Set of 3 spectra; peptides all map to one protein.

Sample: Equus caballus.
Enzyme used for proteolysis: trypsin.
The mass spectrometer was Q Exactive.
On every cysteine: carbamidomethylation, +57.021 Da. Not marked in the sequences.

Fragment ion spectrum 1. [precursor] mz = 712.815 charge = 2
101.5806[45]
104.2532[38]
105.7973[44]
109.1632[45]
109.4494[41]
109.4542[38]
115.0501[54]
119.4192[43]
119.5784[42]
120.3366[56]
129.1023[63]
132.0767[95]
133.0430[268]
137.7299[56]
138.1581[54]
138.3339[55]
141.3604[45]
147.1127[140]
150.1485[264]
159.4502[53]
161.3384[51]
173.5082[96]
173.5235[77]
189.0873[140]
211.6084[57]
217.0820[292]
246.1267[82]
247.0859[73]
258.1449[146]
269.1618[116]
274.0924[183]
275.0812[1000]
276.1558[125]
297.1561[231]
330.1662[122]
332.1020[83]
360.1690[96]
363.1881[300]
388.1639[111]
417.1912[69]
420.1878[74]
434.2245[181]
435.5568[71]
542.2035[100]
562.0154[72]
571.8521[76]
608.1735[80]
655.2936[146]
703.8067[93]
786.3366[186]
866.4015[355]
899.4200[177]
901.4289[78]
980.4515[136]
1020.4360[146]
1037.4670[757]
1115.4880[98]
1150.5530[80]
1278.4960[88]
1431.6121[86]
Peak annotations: y1 +K 147.1127; y2 +E 276.1558; y3 +S 363.1881; y4 +A 434.2245; y8 866.4015; y9 +N 980.4515; y10 +G 1037.4670; y11 +L 1150.5530; b2 +GG 115.0501; b3 +C 275.0812; b4 +L 388.1639; y1-H2O 129.1023; y2-H2O 258.1449; y10-NH3 1020.4360; b6-NH3 542.2035; a3 247.0859; a4 360.1690; parent-H2O++ 703.8067; int. SE-CO 189.0873; int. SE 217.0820; int. NFAS 420.1878; immonium C(cam) 133.0430
Possible peptides:
1. GGCLGNGNNFASEK, confident, 99%

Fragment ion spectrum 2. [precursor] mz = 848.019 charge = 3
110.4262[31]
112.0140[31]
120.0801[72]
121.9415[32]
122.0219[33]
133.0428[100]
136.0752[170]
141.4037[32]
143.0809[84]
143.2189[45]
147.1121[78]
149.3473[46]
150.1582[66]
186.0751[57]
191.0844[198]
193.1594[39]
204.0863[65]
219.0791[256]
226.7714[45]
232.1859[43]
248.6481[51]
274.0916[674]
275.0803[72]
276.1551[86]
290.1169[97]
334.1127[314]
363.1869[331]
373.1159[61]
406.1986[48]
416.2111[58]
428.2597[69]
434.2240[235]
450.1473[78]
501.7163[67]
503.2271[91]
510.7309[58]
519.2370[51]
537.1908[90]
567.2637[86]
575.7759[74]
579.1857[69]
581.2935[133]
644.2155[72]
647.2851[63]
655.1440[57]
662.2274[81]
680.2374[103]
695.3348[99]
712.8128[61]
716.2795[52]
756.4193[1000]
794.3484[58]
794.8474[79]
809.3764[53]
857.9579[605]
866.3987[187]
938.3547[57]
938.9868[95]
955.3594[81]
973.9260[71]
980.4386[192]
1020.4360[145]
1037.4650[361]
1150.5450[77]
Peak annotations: y1 +K 147.1121; y2 +E 276.1551; y3 +S 363.1869; y4 +A 434.2240; y5 +F 581.2935; y6 +N 695.3348; y7 +N 809.3764; y8 +G 866.3987; y9 +N 980.4386; y10 +G 1037.4650; y10++ 519.2370; y11 +L 1150.5450; y11++ 575.7759; y14++ +GGC 712.8128; y15++ +Y 794.3484; b2 +SM 219.0791; b3 +A 290.1169; b4 +C 450.1473; b5 +E 579.1857; b6 +T 680.2374; b8 +FQ 955.3594; y4-H2O 416.2111; y10-NH3 1020.4360; y11-NH3++ 567.2637; y12-NH3++ 647.2851; y18-NH3++ 973.9260; b6-H2O 662.2274; a2 191.0844; int. GGC 275.0803; immonium F 120.0801; immonium C(cam) 133.0428; immonium Y 136.0752; y15++ isotope 794.8474
Possible peptides:
1. SMACETFQYGGCLGNGNNFASEK, confident, 99%

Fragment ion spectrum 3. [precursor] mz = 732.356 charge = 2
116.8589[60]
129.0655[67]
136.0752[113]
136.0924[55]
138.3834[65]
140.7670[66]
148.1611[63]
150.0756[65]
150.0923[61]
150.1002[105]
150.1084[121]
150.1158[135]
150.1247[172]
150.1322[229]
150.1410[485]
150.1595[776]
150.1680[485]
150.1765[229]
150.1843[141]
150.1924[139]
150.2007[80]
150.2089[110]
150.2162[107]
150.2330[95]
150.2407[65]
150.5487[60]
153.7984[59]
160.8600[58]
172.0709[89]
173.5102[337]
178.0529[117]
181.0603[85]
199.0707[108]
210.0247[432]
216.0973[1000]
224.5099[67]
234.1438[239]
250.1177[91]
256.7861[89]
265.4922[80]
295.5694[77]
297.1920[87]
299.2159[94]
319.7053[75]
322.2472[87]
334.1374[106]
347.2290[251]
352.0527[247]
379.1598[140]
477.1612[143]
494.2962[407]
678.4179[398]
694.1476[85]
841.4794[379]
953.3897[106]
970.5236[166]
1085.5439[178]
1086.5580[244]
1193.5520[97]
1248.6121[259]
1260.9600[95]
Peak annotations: y2 +SK 234.1438; y3 +L 347.2290; y4 +F 494.2962; y6 +AI 678.4179; y7 +Y 841.4794; y8 +E 970.5236; y9 +D 1085.5439; y10 +Y 1248.6121; b2 +TN 216.0973; b3 +Y 379.1598; b2-NH3 199.0707; b4-NH3 477.1612; b8-NH3 953.3897; immonium Y 136.0752
Possible peptides:
1. TNYDEYAIFLSK, confident, 99%

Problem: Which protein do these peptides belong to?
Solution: Protein AMBP (AMBP, A0A5F5PEG5).

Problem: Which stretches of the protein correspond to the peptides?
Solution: TNYDEYAIFLSK (125-136), SMACETFQYGGCLGNGNNFASEK (253-275), GGCLGNGNNFASEK (262-275).

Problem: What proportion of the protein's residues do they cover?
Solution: 10% (35 of 352 residues).